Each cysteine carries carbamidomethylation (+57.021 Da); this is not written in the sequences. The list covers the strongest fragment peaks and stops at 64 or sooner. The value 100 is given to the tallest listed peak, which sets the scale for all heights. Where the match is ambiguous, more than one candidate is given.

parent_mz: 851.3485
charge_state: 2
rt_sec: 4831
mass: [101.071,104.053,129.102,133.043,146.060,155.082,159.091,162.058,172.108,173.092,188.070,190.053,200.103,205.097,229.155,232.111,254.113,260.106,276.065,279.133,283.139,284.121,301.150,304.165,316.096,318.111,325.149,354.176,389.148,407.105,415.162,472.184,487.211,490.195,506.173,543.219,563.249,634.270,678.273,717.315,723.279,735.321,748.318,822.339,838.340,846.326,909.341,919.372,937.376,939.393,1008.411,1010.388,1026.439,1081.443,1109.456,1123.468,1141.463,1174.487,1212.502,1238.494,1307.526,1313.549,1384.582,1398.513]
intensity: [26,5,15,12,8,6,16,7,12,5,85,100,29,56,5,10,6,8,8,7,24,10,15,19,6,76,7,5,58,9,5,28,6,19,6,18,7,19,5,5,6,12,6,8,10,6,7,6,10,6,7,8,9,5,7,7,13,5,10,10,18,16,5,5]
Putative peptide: [+42.0106]-M[+15.9949]QATADSTKMDCVW
Match confidence: high
Modifications: acetylation on the N-terminus and oxidation on M1
Precursor mass error: -1.2 ppm
Matched intensity: 68%
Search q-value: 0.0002
Species: Homo sapiens
Observed mass: 1700.682 Da
Residues whose order the peaks leave open: S7-M10
Explained peaks: 205.097: y1, 304.165: y2, 1026.439: y8, 1141.463: y9, 1212.502: y10, 1313.549: y11, 1384.582: y12, 190.053: b1, 318.111: b2, 389.148: b3, 490.195: b4, 1123.468: b10, 1238.494: b11, 748.318: y13-NH3^2, 254.113: b2-CH4SO, 325.149: b3-CH4SO, 472.184: b4-H2O, 543.219: b5-H2O, 846.326: b8-H2O, 162.058: a1, 155.082: internal-AT-H2O, 172.108: internal-QA-CO, 173.092: internal-AT, 200.103: internal-QA, 232.111: internal-CV-CO, 260.106: internal-CV, 276.065: internal-DC, 283.139: internal-QAT-H2O, 301.150: internal-QAT, 407.105: internal-MDC, 506.173: internal-MDCV, 101.071: immonium Q, 104.053: immonium M, 133.043: immonium C(cam), 159.091: immonium W

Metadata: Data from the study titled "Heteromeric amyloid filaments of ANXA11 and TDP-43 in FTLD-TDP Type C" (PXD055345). The sample comes from Homo sapiens. Experimental condition: material: prefrontal cortex, sarkosyl-insoluble filament extract; clinical group: FTLD-TDP type C; extract: sarkosyl-insoluble, chymotrypsin digest; fraction: 2. Proteins were subjected to digestion with chymotrypsin. Instrument = Q Exactive Plus; fragmentation = HCD.